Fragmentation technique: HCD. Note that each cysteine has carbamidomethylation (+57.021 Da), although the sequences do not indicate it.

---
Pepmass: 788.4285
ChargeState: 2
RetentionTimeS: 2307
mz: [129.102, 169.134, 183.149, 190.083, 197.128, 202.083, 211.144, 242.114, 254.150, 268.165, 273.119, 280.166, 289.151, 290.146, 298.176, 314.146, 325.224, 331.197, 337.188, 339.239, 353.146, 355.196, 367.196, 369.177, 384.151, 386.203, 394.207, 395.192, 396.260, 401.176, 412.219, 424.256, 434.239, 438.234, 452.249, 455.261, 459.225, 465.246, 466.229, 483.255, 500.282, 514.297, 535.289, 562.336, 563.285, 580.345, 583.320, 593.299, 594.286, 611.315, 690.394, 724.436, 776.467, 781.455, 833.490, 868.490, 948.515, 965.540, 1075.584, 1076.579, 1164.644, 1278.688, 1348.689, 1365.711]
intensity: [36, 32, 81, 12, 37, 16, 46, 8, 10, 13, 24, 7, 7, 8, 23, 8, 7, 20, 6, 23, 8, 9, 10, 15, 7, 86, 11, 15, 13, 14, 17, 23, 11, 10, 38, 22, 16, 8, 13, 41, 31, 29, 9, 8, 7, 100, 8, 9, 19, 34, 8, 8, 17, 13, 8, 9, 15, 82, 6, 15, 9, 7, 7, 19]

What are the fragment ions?
190.083 y2 +GN, 289.151 y3 +V, 386.203 y4 +P, 514.297 y5 +K, 724.436 y7 +PL, 781.455 y8 +G, 868.490 y9 +S, 965.540 y10 +P, 1164.644 y12 +AQ, 1278.688 y13 +N, 1365.711 y14 +S, 211.144 b2 +PL, 298.176 b3 +S, 412.219 b4 +N, 483.255 b5 +A, 611.315 b6 +Q, 369.177 y4-NH3, 948.515 y10-NH3, 1075.584 y11-H2O, 1076.579 y11-NH3, 1348.689 y14-NH3, 280.166 b3-H2O, 394.207 b4-H2O, 395.192 b4-NH3, 465.246 b5-H2O, 466.229 b5-NH3, 593.299 b6-H2O, 594.286 b6-NH3, 183.149 a2, 455.261 a5, 583.320 a6, 169.134 internal-PV-CO, 197.128 internal-PV, 202.083 internal-SN, 242.114 internal-PSG, 254.150 internal-PVG, 268.165 internal-GPL, 273.119 internal-SNA, 314.146 internal-NAQ, 325.224 internal-KPV, 339.239 internal-PLK, 355.196 internal-SGPL, 396.260 internal-GPLK, 401.176 internal-SNAQ, 452.249 internal-PSGPL, 580.345 internal-PSGPLK

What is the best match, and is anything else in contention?
PLSNAQPSGPLKPVGN [99%]

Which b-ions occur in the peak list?
b2, b3, b4, b5 and b6.

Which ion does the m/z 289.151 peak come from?
That's y3 at m/z 289.151, in other words the last 3 residues (VGN), charge 1+.